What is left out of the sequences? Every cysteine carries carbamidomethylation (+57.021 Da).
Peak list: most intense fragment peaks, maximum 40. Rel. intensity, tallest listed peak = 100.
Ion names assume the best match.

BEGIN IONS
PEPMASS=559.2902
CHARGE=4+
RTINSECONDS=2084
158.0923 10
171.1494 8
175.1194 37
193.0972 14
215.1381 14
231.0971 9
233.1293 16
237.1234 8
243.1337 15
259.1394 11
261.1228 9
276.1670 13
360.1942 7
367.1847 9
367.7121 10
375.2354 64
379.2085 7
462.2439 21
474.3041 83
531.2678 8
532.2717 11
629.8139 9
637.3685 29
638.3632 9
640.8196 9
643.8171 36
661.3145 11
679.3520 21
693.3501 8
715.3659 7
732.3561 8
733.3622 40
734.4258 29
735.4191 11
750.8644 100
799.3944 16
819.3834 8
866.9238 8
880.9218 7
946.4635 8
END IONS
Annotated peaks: y1 = 175.1194, y2 = 276.1670, y3 = 375.2354, y4 = 474.3041, y5 = 637.3685, y6 = 734.4258, y6²⁺ = 367.7121, b11²⁺ = 643.8171, b12²⁺ = 693.3501, b13²⁺ = 750.8644, b14²⁺ = 799.3944, b15²⁺ = 880.9218, y1-NH3 = 158.0923, y2-NH3 = 259.1394, a2 = 193.0972, internal IE-CO = 215.1381, internal PY-CO = 233.1293, internal IE = 243.1337, internal PY = 261.1228, internal PYV = 360.1942
Sequence: GYIEDRRPNANVDPYVVTR (high)
Formula: C97H152N30O31; Cleavages seen: 8 of 18; Neutral mass: 2233.132 Da

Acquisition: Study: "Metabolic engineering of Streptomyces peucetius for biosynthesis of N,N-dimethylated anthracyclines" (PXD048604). This sample is of Streptomyces peucetius subsp. caesius origin. The peptides result from digestion with trypsin. Instrument: Q Exactive HF, HCD.